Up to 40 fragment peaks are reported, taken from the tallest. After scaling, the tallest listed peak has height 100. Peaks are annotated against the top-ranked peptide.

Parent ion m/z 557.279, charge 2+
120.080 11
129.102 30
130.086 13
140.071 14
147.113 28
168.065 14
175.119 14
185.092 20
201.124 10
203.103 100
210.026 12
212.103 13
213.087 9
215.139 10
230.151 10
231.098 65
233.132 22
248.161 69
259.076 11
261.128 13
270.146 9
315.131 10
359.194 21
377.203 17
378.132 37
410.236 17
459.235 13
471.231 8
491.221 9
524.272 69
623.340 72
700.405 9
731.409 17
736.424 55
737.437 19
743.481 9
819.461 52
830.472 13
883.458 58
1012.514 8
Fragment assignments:
a2	203.103
y5	623.340
y4	524.272
y2	248.161
b2	231.098
y7	883.458
y6	736.424
y7-CH4SO	819.461
b3	378.132
y1-H2O	129.102
y1	147.113
internal M(ox)I-CO	233.132
y3-H2O	359.194
y3	377.203
internal M(ox)I	261.128
y1-NH3	130.086
imm(F)	120.080
y2-H2O	230.151
b4	491.221
b2-H2O	213.087
Interpretation: TEM(ox)IVFETK
ID confidence: near certain
Elemental formula: C49H80N10O17S | Bond coverage: 7 of 8 | Species: Homo sapiens | Measured neutral mass: 1112.543 Da | Residues the ladder does not order: T1-E2

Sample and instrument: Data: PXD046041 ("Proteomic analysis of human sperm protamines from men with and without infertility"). Derived from Homo sapiens. The sample: material: sperm; extract: acid-extracted protamines, gel bands of protamine 1 and 2. Peptides were generated by digestion with trypsin. Spectrometer: Orbitrap Fusion Lumos.